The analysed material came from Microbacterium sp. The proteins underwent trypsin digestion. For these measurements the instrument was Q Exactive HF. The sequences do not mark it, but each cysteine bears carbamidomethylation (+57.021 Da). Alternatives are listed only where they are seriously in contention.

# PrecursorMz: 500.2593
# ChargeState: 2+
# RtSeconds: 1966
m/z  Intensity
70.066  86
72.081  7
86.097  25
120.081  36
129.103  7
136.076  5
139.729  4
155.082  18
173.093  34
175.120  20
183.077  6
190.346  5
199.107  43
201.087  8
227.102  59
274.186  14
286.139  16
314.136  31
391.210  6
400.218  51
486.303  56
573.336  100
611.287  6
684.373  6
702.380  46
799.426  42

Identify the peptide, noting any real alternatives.
EAPESPLTR [firm, 99%]

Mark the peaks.
70.066 (imm(P)), 86.097 (imm(L/I)), 173.093 (a2), 175.120 (y1), 183.077 (b2-H2O), 199.107 (int(PE-CO)), 201.087 (b2), 227.102 (int(PE)), 314.136 (int(PES)), 391.210 (y7-H2O²⁺), 400.218 (y7²⁺), 486.303 (y4), 573.336 (y5), 684.373 (y6-H2O), 702.380 (y6), 799.426 (y7)

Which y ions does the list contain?
y1, y4, y5, y6 and y7.